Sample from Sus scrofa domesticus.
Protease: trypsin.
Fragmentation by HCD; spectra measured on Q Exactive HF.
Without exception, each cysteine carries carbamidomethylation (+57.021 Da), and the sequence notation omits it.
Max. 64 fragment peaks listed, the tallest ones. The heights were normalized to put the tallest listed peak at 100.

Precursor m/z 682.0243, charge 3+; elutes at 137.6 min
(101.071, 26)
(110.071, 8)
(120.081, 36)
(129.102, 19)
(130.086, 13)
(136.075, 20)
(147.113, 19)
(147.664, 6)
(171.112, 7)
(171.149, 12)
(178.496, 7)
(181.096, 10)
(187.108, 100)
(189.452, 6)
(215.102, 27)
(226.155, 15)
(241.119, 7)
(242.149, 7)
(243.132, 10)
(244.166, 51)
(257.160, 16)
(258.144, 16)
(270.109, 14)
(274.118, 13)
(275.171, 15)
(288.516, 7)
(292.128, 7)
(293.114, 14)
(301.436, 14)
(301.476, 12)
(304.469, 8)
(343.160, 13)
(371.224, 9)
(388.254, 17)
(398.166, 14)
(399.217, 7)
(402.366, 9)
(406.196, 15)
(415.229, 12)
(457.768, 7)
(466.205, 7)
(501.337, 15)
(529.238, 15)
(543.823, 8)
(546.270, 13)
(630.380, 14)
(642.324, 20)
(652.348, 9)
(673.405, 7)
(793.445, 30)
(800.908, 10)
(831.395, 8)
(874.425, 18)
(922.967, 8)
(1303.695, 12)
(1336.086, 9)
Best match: DVQPTLSPGDQLYEIIQK 0.99
Formula: C91H146N22O31 | Intensity explained: 51% | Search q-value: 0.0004 | Residues whose order the peaks leave open: D1-V2, P4-S7, P8-L12
Peak assignments: 187.11 = a2; 793.45 = y6; 215.10 = b2; 101.07 = immonium Q; 136.08 = immonium Y; 129.10 = y1-H2O; 147.11 = y1; 388.25 = y3; 258.14 = y2-NH3; 257.16 = y2-H2O; 275.17 = y2; 406.20 = int(LYE); 501.34 = y4; 630.38 = y5; 398.17 = int(PGDQ); 270.11 = int(PGD); 343.16 = b3; 130.09 = y1-NH3; 1303.70 = y11; 371.22 = y3-NH3; 652.35 = y11 2+